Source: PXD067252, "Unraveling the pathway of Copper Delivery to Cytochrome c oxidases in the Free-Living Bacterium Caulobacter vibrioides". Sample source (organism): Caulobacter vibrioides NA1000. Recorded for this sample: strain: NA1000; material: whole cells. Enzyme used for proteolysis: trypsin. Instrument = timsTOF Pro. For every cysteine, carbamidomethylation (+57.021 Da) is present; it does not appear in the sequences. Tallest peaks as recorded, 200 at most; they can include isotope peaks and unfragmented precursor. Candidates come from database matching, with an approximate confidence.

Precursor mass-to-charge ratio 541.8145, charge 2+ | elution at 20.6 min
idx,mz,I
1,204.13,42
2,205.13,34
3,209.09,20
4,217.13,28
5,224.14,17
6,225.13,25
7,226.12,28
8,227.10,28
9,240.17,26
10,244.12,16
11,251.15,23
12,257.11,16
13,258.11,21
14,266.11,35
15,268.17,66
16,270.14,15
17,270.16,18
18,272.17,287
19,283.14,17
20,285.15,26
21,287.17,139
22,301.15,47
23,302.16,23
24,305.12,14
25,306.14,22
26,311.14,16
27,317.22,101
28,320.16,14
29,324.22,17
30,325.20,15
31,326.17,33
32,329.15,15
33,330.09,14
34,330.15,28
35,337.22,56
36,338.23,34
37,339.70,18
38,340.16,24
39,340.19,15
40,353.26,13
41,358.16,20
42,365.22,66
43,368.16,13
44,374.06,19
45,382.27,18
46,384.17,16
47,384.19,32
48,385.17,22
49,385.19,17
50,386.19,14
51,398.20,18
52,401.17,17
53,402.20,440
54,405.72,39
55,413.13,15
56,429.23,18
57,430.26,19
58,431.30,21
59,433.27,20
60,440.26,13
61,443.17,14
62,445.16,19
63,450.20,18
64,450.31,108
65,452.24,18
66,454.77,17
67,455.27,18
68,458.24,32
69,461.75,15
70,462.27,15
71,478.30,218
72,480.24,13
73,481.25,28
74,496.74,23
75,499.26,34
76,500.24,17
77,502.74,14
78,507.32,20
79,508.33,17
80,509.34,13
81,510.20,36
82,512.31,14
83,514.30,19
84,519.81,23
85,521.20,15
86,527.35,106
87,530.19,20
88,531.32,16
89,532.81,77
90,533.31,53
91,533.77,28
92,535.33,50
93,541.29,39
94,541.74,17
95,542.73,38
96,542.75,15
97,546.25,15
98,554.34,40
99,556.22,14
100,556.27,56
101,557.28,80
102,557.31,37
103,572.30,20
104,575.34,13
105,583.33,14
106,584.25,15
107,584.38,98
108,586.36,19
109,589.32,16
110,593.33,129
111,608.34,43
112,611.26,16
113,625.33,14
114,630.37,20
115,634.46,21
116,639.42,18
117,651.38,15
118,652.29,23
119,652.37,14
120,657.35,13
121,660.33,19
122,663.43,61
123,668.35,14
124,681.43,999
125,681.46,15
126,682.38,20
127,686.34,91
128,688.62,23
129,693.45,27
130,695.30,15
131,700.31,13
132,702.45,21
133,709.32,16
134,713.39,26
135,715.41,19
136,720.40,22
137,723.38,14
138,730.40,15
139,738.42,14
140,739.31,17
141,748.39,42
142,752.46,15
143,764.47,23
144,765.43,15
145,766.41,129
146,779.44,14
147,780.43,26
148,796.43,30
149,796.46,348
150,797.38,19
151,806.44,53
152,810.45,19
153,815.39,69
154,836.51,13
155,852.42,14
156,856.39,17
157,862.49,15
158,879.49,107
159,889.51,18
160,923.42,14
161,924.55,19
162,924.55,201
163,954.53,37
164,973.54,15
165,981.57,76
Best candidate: TGKDPGPLLGK
How sure: near certain
Modified residues: none; Chemical formula: C48H83N13O15; Precursor mass error: +1.2 ppm; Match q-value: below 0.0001; Protein's organism: Caulobacter vibrioides
Ions assigned: 204.13 y2, 268.17 int(GPL), 270.14 b3-NH3, 287.17 b3, 301.15 int(GKD), 317.22 y3, 365.22 int(PGPL), 384.19 b4-H2O, 385.17 b4-NH3, 385.19 b4-H2O+i, 398.20 int(GKDP), 402.20 b4, 478.30 int(PGPLL), 499.26 b5, 527.35 y5, 532.81 precursor-H2O²⁺, 533.31 precursor-H2O²⁺+i, 556.27 b6, 584.38 y6, 681.43 y7, 766.41 b8, 796.46 y8, 879.49 b9, 924.55 y9, 981.57 y10